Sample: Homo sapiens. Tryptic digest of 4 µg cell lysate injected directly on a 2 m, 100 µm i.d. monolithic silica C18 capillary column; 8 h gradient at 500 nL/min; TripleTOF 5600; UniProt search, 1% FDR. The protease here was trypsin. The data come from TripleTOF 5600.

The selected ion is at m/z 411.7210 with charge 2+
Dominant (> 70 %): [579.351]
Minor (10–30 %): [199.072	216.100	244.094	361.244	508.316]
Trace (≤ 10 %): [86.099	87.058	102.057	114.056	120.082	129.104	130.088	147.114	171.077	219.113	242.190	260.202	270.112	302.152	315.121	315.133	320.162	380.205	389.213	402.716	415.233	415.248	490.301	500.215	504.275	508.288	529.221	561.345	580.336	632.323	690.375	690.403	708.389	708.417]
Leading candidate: QSM[+15.9949]VTLK
Confidence in the match: 95%
Theoretical neutral mass: 821.4317 Da
Matched intensity: 24%
Taxon: Homo sapiens
Neutral mass: 821.427 Da
Matched peaks: 147.114 y1 +K, 260.202 y2 +L, 361.244 y3 +T, 216.100 b2 +QS, 130.088 y1-NH3, 199.072 b2-NH3, 402.716 precursor-H2O(2+), 86.099 immonium L/I